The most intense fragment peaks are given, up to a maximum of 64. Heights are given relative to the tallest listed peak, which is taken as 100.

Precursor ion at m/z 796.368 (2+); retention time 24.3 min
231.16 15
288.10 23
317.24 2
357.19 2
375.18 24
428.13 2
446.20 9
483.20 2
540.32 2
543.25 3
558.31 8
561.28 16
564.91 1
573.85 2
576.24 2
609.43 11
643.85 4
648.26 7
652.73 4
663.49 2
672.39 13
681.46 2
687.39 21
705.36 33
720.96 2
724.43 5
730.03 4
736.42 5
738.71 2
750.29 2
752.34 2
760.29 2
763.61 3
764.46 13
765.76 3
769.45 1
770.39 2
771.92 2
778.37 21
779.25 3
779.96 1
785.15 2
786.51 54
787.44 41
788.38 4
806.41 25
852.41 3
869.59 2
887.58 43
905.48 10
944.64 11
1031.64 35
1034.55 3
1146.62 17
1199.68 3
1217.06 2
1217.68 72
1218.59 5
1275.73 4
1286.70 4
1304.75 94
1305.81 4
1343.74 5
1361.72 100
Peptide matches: {"[TMT6plex]-SGPSEVTGSDASGPD": 0.99}
Modified residues: a TMT 6/10/11-plex tag on the N-terminus
Chemical formula: C61[13C]4H103N16[15N]O29
Calculated monoisotopic mass: 1590.7212 Da
Share of listed intensity explained: 78%
Backbone bonds with an ion: 11 of 14
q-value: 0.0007
Protein match: WD repeat-containing protein 70 (WDR70, Q9NW82)
Protein positions: 4-18
Observed mass: 1590.721 Da
Ions assigned: y2 231.16; y3 288.10; y4 375.18; y5 446.20; y6 561.28; y7 648.26; y8 705.36; y9 806.41; y10 905.48; y11 1034.55; y14 1275.73; b1 317.24; b4 558.31; b5 687.39; b6 786.51; b7 887.58; b8 944.64; b9 1031.64; b10 1146.62; b11 1217.68; b12 1304.75; b13 1361.72; y6-H2O 543.25; b11-H2O 1199.68; b12-H2O 1286.70; b13-H2O 1343.74; b12 13C 1305.81

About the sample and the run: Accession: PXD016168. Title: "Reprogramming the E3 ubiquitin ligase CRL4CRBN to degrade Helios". The material is from Homo sapiens. The sample: run type: fraction series; strain: Jurkat; material: cells; health: T-cell acute lymphoblastic leukemia cell line; time: 4 hours; tmt channels: vehicle (DMSO) x3, ALV1 1 µM, ALV2 1 µM; fraction: 13. Enzyme used for proteolysis: trypsin. Tandem mass spectra were obtained on Orbitrap Fusion Lumos by means of CID fragmentation. MS2 resolution: low (0.5 m/z tolerance).